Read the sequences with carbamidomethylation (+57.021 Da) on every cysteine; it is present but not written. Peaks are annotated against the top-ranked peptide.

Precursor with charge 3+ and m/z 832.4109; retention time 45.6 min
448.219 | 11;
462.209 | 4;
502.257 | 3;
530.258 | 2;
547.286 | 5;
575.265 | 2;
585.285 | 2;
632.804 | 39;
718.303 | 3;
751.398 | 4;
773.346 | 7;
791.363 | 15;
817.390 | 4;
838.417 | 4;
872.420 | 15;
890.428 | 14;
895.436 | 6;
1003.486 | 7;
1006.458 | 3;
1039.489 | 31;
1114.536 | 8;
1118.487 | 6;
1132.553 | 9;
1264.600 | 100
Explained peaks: 448.219 (y3), 547.286 (y4), 838.417 (y7), 895.436 (y8), 1039.489 (y10), 1264.600 (y12), 632.804 (y12^2+), 791.363 (b7), 890.428 (b8), 1132.553 (b10), 530.258 (y4-17), 575.265 (y11-18^2+), 773.346 (b7-18), 872.420 (b8-18), 1114.536 (b10-18)
Matches:
1. QDAFTLDVLEVPQGSGSGFVWDK | fairly high
Modifications: none
Formula: C113H167N27O37
Mass error: +3.7 ppm
Explained intensity: 88%
Precursor neutral mass: 2494.211 Da
Order not fixed by the main ion series: Q1-D7, L9-E10, P12-Q13, G14-S15, S17-F19, W21-K23

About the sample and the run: Species of origin: Arabidopsis thaliana. Proteolysis: trypsin. Measured on Q Exactive.